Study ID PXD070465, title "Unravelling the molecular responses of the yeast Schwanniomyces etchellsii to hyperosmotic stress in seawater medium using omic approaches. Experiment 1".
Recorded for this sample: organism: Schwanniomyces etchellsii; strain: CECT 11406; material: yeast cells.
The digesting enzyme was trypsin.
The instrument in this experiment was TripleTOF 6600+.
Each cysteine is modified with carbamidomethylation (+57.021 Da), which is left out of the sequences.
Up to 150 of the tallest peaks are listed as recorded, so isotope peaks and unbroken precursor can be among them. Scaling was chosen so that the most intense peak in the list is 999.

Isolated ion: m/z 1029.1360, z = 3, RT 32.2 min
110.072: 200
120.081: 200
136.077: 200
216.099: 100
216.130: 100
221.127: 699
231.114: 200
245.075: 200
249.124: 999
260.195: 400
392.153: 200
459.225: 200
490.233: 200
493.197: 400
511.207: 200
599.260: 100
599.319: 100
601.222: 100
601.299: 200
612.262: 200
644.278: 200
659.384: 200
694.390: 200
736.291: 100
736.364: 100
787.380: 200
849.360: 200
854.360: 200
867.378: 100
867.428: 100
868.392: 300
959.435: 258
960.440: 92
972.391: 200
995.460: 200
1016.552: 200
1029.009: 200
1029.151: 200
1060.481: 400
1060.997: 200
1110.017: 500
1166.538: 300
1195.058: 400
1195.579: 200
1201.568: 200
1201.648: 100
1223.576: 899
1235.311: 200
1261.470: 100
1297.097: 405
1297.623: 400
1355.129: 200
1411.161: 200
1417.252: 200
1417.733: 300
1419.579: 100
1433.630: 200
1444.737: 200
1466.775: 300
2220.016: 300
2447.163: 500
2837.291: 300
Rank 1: TFEDFGGIVMANACGPCIGQWDRQDIK
Confidence in the match: 90%
PTMs: only the fixed ones | Formula: C133H201N37O42S3 | Error: -1.0 ppm | Intensity explained: 46% | Bonds covered: 11 of 26 | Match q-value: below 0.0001 | Measured neutral mass: 3084.386 Da | Order not shown by the fragments: E3-D4, M10-A11, N12-D22, R23-D25, I26-K27
What each peak is:
| m/z | ion |
|---|---|
| 260.195 | y2 |
| 659.384 | y5 |
| 959.435 | y16^2+ |
| 1060.481 | y18^2+ |
| 1110.017 | y19^2+ |
| 1166.538 | y20^2+ |
| 1195.058 | y21^2+ |
| 1223.576 | y22^2+ |
| 1297.097 | y23^2+ |
| 2837.291 | y25 |
| 995.460 | y26^3+ |
| 249.124 | b2 |
| 493.197 | b4 |
| 867.378 | b8 |
| 231.114 | b2-18 |
| 736.291 | b7-18 |
| 221.127 | a2 |
| 245.075 | internal-ED |
| 120.081 | immonium F |